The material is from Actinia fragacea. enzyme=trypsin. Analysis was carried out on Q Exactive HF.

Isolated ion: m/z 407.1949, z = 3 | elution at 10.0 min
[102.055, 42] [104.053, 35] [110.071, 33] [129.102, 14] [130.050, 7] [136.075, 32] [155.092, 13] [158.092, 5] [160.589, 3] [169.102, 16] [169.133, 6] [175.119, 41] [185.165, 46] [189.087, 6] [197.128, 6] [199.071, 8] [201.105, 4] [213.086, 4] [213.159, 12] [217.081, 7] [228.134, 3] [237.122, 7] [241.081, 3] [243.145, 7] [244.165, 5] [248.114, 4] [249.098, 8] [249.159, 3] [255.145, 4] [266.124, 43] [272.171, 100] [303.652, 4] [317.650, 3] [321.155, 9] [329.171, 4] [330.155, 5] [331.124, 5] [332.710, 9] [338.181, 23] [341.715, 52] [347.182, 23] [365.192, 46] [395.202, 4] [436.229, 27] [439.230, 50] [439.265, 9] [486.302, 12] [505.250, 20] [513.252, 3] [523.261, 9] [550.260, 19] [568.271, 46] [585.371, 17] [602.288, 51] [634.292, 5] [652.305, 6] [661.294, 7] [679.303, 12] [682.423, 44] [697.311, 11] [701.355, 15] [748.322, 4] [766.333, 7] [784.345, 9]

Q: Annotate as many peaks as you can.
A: y1 +R (175.119) | y2 +Y (338.181) | y3 +T (439.230) | y4 +E (568.271) | y5 +E (697.311) | y6 +S (784.345) | b2 +HQ (266.124) | b3 +V (365.192) | b4 +A (436.229) | b5 +S (523.261) | b6 +E (652.305) | y1-NH3 (158.092) | y2-NH3 (321.155) | y4-H2O (550.260) | y5-H2O (679.303) | y6-H2O (766.333) | b2-H2O (248.114) | b2-NH3 (249.098) | b3-H2O (347.182) | b5-H2O (505.250) | b6-H2O (634.292) | b6-H2O++ (317.650) | SE-CO internal (189.087) | SE-H2O internal (199.071) | SE internal (217.081) | QV internal (228.134) | immonium E (102.055) | immonium H (110.071) | immonium Y (136.075)

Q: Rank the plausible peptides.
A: {"HQVASEETYR": 0.99}

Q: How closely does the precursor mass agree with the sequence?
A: 0.0 ppm, based on a calculated m/z of 407.1949.

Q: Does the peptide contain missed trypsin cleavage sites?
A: No missed cleavages.

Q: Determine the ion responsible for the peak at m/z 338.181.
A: Peak at m/z 338.181, assigned y2: the last 2 residues (YR), charge 1+.